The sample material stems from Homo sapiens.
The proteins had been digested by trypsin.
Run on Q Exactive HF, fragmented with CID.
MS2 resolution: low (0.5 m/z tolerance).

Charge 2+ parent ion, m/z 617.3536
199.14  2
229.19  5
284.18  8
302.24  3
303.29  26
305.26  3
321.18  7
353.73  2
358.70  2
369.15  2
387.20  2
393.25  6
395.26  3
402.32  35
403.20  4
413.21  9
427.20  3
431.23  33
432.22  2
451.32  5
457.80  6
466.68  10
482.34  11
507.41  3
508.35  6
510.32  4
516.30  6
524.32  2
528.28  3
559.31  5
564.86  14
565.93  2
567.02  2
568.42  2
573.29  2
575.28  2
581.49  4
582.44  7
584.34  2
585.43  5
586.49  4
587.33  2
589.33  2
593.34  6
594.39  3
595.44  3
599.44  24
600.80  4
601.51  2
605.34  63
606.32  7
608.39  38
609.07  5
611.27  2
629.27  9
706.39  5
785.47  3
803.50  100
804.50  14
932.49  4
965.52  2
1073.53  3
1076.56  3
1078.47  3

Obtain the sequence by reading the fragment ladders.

Neutral precursor mass: 1232.693 Da, from m/z 617.3536 at charge 2+.

Reading the y ions from the C-terminus, with water plus a proton (19.018) as the start:
y1 451.32: +432.30 = K(+304.21)
y2 508.35: +57.03 = G
y3 605.34: +96.99 = P
y4 706.39: +101.05 = T
y5 803.50: +97.11 = P
y6 932.49: +128.99 = E
What is left from the last y ion to MH+: 301.21 = a gap consistent with D + W

Stepping through the b ions from the N-terminus, beginning from a proton (1.007):
b? 302.24: +301.23 = a gap consistent with D + W
b? 431.23: +128.99 = E
b? 528.28: +97.05 = P
b? 629.27: +100.99 = T
Delta mass, final b ion to full peptide (MH+ minus water): 586.42 = unidentified residues

Combined: (301.23 Da)EPTPGK[TMTpro]. These steps give only the mass of each gap.

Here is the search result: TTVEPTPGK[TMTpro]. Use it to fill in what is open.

TTV weighs 301.164, for the gap of 301.23.
Whole peptide: calculated 1232.694 Da, measured 1232.693.

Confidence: very high
Peak labels: b3-H2O at 284.18; b3 at 302.24; y4++ at 353.73; y5++ at 402.32; b4-H2O at 413.21; b4 at 431.23; b4 isotope at 432.22; y1 at 451.32; y6++ at 466.68; y2 at 508.35; b5-H2O at 510.32; y7++ at 516.30; b5 at 528.28; y3 at 605.34; y3 isotope at 606.32; precursor-H2O++ at 608.39; b6-H2O at 611.27; b6 at 629.27; y4 at 706.39; y5-H2O at 785.47; y5 at 803.50; y5 isotope at 804.50; y6 at 932.49